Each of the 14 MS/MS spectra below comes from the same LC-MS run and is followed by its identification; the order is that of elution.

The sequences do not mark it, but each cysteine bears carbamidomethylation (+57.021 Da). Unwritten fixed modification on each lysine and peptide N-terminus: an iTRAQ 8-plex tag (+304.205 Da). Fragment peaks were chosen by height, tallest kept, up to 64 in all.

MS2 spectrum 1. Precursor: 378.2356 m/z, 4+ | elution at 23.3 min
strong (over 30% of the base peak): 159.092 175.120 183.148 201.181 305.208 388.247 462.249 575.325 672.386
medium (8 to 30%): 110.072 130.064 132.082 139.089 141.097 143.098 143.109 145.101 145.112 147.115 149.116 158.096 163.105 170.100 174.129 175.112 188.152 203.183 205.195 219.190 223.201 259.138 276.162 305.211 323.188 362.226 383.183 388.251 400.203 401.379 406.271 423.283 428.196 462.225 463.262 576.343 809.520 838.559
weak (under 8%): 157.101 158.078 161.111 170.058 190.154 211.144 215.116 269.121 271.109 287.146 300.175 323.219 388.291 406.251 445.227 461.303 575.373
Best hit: TKPIWTR (almost certain)
Matched peaks: y1 175.120 | y2 276.162 | y3 462.249 | y4 575.325 | y5 672.386 | b2 838.559 | y2-NH3 259.138 | y3-NH3 445.227 | imm. W 159.092 | intact tag 305.211

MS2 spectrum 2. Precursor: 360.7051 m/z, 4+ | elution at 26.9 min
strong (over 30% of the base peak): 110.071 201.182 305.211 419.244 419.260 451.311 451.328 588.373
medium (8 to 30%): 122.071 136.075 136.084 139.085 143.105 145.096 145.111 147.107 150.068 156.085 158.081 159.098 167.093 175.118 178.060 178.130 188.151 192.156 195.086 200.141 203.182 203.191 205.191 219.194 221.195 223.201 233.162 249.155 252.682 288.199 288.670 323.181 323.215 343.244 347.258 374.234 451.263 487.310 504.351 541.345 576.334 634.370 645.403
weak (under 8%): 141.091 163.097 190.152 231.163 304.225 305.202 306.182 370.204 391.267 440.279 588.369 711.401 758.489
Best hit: RDYLHYIR (highly likely)
Matched peaks: y1 175.118 | y2 288.199 | y3 451.263 | b1^2 231.163 | b2 576.334 | b2^2 288.670 | b3^2 370.204 | a3 711.401 | imm. H 110.071 | imm. Y 136.075 | intact tag 305.211

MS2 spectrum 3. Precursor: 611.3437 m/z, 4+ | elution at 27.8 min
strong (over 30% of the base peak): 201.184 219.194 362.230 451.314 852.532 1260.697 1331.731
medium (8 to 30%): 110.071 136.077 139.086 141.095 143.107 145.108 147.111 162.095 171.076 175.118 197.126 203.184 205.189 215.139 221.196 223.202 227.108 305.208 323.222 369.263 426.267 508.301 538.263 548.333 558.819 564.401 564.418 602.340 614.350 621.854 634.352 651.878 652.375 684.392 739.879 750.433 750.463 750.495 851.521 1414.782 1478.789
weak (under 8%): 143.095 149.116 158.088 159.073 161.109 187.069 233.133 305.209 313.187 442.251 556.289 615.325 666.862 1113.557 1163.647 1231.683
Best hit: KDYTSGAM[Oxidation]LTGELK (almost certain)
Matched peaks: y1 451.314 | y2 564.401 | y4 750.463 | y5 851.521 | y5^2 426.267 | b1^2 369.263 | b2 852.532 | b3^2 508.301 | b4^2 558.819 | b5^2 602.340 | b6 1260.697 | b7 1331.731 | b8 1478.789 | b8^2 739.879 | b6-H2O^2 621.854 | imm. Y 136.077 | intact tag 305.209

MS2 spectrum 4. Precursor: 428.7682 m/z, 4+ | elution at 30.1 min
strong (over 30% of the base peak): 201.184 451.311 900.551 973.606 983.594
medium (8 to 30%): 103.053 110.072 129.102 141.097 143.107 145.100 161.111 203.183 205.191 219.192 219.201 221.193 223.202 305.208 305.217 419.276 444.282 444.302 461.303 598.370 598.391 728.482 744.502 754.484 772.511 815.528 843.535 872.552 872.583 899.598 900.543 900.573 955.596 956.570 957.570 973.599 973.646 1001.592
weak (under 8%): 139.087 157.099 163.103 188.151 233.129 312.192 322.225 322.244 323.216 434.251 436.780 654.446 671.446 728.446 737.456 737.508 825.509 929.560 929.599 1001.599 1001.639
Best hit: RPLTAGTLFK (almost certain)
Matched peaks: y1 451.311 | y2 598.391 | b1 461.303 | b3 671.446 | b4 772.511 | b5 843.535 | b6 900.551 | b7 1001.599 | b4-H2O 754.484 | b5-H2O 825.509 | b7-H2O 983.594 | a4 744.502 | a6 872.552 | a7 973.606 | internal-PLT 312.192 | intact tag 305.208

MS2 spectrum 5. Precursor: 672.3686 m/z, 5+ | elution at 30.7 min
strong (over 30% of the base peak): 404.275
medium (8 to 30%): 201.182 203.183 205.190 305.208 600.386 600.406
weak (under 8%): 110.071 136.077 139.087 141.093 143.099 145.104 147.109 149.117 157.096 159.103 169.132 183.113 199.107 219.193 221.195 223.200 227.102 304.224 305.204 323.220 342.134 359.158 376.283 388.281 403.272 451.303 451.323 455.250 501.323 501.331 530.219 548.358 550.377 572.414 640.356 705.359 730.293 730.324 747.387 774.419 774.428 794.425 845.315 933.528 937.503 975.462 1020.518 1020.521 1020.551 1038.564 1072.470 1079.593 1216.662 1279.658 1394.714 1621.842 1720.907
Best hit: VPVPEDKYTVQVDAEEREDVK (almost certain)
Matched peaks: y1 451.323 | y2 550.377 | y6 1079.593 | y8 1279.658 | y8^2 640.356 | y9 1394.714 | y10^2 747.387 | y11 1621.842 | y12 1720.907 | b1 404.275 | b2 501.331 | b3 600.406 | y5-NH3 933.528 | a1 376.283 | a3 572.414 | internal-ERED 530.219 | internal-PEDK 774.428 | imm. Y 136.077

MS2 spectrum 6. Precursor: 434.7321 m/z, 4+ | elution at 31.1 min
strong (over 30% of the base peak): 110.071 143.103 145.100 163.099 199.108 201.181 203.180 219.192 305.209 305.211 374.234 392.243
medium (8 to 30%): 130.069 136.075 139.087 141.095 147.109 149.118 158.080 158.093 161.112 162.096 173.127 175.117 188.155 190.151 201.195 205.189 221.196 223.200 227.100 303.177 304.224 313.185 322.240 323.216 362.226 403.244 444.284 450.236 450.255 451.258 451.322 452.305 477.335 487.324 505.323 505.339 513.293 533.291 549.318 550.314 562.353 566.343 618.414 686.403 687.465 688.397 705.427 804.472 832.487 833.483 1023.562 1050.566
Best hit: RLEEMSHVFQR (highly likely)
Matched peaks: y1 175.117 | y2 303.177 | y3 450.255 | y4 549.318 | b4 832.487 | b6 1050.566 | y1-NH3 158.093 | b3-NH3 686.403 | imm. H 110.071 | b4 isotope 833.483

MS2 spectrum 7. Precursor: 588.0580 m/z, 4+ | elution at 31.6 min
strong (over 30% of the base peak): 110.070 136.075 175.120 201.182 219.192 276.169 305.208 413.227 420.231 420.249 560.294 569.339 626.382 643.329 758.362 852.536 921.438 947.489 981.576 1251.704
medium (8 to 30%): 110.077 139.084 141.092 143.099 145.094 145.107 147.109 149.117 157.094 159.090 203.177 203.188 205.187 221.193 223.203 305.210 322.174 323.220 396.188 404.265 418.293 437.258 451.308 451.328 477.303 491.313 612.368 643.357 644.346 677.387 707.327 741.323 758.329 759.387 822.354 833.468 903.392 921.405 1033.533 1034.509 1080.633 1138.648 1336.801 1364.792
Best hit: DKEVGNLYDM[Oxidation]FHTR (almost certain)
Matched peaks: y1 175.120 | y2 276.169 | y3 413.227 | y4 560.294 | y5 707.327 | y6 822.354 | b2 852.536 | b3 981.576 | b4 1080.633 | b5^2 569.339 | b6 1251.704 | b7 1364.792 | y5-CH4SO 643.329 | y8-CH4SO 1034.509 | a7 1336.801 | imm. H 110.070 | imm. Y 136.075 | intact tag 305.210

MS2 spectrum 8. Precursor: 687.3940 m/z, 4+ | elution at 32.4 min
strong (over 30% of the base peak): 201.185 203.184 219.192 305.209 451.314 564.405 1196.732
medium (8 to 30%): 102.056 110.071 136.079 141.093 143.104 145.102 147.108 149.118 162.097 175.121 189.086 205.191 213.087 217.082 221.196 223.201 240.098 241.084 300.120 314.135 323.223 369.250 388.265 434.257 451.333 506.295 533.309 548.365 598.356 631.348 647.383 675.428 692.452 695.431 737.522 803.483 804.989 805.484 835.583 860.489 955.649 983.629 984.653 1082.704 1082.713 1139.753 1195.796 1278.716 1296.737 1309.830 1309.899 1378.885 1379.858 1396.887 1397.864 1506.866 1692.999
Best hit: KVFVGGLSPDTSEEQIK (almost certain)
Matched peaks: y1 451.314 | y2 564.405 | y3 692.452 | b1 737.522 | b4 1082.713 | b5 1139.753 | b7 1309.830 | b8 1396.887 | b10^2 804.989 | y3-NH3 675.428 | y4-H2O 803.483 | b8-H2O 1378.885 | b8-NH3 1379.858 | b11-NH3 1692.999 | a3 955.649 | internal-SPD 300.120 | internal-PDT 314.135 | imm. E 102.056 | b10^2 isotope 805.484

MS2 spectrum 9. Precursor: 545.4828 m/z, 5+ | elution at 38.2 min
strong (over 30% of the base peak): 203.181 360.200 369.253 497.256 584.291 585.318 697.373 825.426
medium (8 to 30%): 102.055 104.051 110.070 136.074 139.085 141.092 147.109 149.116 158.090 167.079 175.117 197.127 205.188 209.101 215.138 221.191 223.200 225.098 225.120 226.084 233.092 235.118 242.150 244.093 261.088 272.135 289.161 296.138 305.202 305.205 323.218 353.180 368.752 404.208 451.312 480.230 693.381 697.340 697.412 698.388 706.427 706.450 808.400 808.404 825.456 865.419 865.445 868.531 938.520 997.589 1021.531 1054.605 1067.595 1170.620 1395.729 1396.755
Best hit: KMEGDLNEMEIQLSHANR (almost certain)
Matched peaks: y1 175.117 | y2 289.161 | y3 360.200 | y4 497.256 | y5 584.291 | y6 697.373 | y7 825.426 | y8 938.520 | b1^2 369.253 | b3 997.589 | b4 1054.605 | b5^2 585.318 | b7 1396.755 | y1-NH3 158.090 | y2-NH3 272.135 | y4-NH3 480.230 | y7-NH3 808.404 | y7-H2O^2 404.208 | internal-HA 209.101 | internal-SH 225.098 | internal-ME-CO 233.092 | internal-IQ 242.150 | internal-NE 244.093 | internal-ME 261.088 | imm. E 102.055 | imm. M 104.051 | imm. H 110.070

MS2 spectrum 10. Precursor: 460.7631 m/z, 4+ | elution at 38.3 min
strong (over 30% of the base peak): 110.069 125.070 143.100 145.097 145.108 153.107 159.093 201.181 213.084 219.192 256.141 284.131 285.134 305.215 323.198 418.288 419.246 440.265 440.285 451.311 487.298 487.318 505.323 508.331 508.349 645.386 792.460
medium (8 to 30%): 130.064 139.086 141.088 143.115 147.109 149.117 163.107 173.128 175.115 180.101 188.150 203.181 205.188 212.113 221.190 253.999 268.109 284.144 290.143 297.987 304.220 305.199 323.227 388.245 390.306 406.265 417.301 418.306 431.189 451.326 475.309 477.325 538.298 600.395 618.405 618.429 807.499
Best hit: LSLM[Oxidation]PWFHGK (almost certain)
Matched peaks: y1 451.311 | y2 508.331 | y3 645.386 | y3^2 323.198 | y4 792.460 | y6^2 538.298 | b1 418.288 | b2 505.323 | b3 618.405 | b2-H2O 487.318 | b3-H2O 600.395 | a2 477.325 | imm. H 110.069 | imm. W 159.093

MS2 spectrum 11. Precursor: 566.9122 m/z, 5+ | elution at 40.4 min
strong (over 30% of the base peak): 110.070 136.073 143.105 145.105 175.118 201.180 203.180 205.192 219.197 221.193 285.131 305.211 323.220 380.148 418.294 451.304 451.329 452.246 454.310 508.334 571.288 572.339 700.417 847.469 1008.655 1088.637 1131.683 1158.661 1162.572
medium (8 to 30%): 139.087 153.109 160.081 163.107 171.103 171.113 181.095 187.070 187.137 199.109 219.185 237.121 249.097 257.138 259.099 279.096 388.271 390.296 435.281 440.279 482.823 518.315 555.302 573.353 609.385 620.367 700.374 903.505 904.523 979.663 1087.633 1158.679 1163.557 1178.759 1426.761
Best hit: LKGTIGEPTYDAEFQHFLR (highly likely)
Matched peaks: y1 175.118 | y4 572.339 | y5 700.374 | y6 847.469 | y9 1162.572 | b1 418.294 | b3^2 454.310 | b4 1008.655 | b6 1178.759 | y4-NH3 555.302 | a1 390.296 | imm. H 110.070 | imm. Y 136.073 | intact tag 305.211

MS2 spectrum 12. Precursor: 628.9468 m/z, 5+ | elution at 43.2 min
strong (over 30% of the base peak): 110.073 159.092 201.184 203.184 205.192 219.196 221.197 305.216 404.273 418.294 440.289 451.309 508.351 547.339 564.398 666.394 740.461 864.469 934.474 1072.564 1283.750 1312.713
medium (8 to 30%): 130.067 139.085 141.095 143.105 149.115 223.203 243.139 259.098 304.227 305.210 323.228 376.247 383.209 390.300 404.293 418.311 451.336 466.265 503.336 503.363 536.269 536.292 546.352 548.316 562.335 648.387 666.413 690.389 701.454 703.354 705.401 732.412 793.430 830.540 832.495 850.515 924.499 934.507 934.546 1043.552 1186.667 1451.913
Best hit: LQGEMAHIQVGQMTQAGLLEHLK (highly likely)
Matched peaks: y1 451.309 | y2 564.398 | y3 701.454 | b1 418.294 | b2 546.352 | b4 732.412 | b6 934.507 | b7^2 536.292 | b9 1312.713 | y9-NH3^2 648.387 | a1 390.300 | imm. H 110.073 | intact tag 305.210

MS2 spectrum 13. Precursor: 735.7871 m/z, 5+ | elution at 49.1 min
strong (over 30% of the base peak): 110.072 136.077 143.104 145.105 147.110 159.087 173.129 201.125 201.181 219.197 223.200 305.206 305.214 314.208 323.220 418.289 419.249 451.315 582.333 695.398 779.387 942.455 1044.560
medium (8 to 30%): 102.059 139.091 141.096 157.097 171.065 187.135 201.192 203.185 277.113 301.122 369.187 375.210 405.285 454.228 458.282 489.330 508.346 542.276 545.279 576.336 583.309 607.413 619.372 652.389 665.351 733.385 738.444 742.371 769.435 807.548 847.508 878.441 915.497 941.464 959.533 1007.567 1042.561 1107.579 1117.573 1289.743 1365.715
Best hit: NYIMDFQVGKEFEEDLTGIDDRK (highly likely)
Matched peaks: y1 451.315 | y2 607.413 | y6 1007.567 | y10^2 733.385 | b1 419.249 | b3 695.398 | b5 941.464 | imm. Y 136.077

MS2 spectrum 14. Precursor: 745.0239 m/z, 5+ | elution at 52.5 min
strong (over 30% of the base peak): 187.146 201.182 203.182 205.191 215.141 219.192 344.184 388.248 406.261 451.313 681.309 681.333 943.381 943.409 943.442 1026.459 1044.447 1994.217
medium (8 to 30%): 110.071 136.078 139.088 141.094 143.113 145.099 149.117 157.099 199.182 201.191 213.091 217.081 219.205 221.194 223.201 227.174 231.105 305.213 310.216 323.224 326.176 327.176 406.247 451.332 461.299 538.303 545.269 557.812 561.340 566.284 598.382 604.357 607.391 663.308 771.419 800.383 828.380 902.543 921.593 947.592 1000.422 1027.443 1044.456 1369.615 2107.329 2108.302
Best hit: TCDFDTLETLLLTASERPKPLLFK (highly likely)
Matched peaks: y1 451.313 | y2 598.382 | y5 921.593 | y5^2 461.299 | y11^2 947.592 | y13 2108.302 | b1 406.261 | b2 566.284 | b3 681.309 | b4 828.380 | b5 943.409 | b6 1044.456 | b3-H2O 663.308 | b6-H2O 1026.459 | b9-H2O 1369.615 | a2 538.303 | a4 800.383 | intact tag 305.213

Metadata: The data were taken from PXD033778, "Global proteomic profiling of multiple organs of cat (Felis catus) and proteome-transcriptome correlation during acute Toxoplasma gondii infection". Sample species: Felis catus. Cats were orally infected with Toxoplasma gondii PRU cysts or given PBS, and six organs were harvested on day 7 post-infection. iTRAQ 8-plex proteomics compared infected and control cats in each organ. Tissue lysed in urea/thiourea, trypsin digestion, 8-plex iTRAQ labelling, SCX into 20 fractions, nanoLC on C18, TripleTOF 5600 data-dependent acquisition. Conditions of this sample: time: 7 days post-infection. Protease: trypsin. Measurements were performed with TripleTOF 5600 as the instrument.